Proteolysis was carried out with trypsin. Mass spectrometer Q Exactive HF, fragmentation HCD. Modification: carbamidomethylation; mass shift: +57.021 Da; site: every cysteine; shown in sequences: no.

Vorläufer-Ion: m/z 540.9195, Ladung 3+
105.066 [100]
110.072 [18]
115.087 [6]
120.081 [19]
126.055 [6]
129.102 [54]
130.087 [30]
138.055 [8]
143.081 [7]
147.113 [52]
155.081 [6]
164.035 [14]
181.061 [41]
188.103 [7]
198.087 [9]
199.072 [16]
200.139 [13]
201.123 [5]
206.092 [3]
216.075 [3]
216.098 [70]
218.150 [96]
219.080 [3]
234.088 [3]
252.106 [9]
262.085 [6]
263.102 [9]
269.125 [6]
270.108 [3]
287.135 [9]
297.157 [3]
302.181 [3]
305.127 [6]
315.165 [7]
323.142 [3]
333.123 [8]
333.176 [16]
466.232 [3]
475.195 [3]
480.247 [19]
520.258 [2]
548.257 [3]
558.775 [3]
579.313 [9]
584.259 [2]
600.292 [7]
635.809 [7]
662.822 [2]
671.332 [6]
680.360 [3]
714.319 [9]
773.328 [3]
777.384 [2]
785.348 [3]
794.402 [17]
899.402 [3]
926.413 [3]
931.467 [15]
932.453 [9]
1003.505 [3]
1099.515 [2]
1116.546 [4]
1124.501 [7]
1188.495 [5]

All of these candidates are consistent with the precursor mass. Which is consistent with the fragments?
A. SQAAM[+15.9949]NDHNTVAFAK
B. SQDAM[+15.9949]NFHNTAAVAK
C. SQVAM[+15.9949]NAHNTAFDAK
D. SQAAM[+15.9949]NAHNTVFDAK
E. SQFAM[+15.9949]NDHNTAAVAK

D, SQAAM[+15.9949]NAHNTVFDAK.

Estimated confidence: confident
Peak assignments: [(110.072, "imm(H)"), (115.087, "internal AA-CO"), (120.081, "imm(F)"), (129.102, "y1-H2O"), (130.087, "y1-NH3"), (143.081, "internal AA"), (147.113, "y1"), (188.103, "a2"), (198.087, "b2-H2O"), (199.072, "b2-NH3"), (200.139, "y2-H2O"), (201.123, "y2-NH3"), (216.098, "b2"), (218.150, "y2"), (219.080, "internal AM[+15.9949]"), (234.088, "internal M[+15.9949]N-CO"), (262.085, "internal M[+15.9949]N"), (263.102, "internal FD"), (269.125, "b3-H2O"), (270.108, "b3-NH3"), (287.135, "b3"), (315.165, "y3-H2O"), (333.123, "internal AM[+15.9949]N"), (333.176, "y3"), (466.232, "y8²⁺"), (480.247, "y4"), (558.775, "y10²⁺"), (579.313, "y5"), (680.360, "y6"), (777.384, "y7-NH3"), (794.402, "y7"), (931.467, "y8"), (1099.515, "y10-NH3"), (1116.546, "y10")]